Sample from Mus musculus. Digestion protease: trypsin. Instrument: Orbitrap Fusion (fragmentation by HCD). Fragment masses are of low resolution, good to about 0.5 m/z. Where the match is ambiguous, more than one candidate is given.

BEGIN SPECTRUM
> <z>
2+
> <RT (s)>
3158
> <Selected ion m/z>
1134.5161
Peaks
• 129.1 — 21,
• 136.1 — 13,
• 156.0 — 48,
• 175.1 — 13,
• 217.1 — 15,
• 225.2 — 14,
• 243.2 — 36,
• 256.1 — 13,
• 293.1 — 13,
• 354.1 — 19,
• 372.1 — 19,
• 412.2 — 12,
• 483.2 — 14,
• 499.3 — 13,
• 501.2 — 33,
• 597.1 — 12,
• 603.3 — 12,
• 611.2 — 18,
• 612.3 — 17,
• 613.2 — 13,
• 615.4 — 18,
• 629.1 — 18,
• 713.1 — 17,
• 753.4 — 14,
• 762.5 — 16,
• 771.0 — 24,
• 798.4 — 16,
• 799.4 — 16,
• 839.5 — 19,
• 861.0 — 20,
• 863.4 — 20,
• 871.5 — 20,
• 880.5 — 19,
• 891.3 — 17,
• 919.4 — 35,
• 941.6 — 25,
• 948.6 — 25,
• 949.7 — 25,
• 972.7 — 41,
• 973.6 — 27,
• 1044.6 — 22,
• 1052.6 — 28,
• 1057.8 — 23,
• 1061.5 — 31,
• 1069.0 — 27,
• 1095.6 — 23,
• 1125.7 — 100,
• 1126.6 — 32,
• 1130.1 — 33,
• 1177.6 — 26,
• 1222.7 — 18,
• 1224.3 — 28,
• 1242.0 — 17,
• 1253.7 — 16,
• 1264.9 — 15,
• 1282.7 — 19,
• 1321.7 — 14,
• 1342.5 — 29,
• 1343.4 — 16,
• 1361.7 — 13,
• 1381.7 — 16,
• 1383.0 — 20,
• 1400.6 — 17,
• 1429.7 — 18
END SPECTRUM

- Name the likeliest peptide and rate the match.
  1. RALASNTSFFSGCSPIQEESH (99%)

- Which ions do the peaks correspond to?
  [(129.1, "a1"), (156.0, "y1"), (225.2, "y2-H2O"), (243.2, "y2"), (354.1, "y3-H2O"), (372.1, "y3"), (412.2, "b4"), (483.2, "y4-H2O"), (499.3, "b5"), (501.2, "y4"), (629.1, "y5"), (839.5, "y7"), (948.6, "b9"), (1095.6, "b10"), (1125.7, "precursor-H2O++"), (1222.7, "b12-NH3"), (1342.5, "b13"), (1343.4, "b13 13C"), (1429.7, "b14")]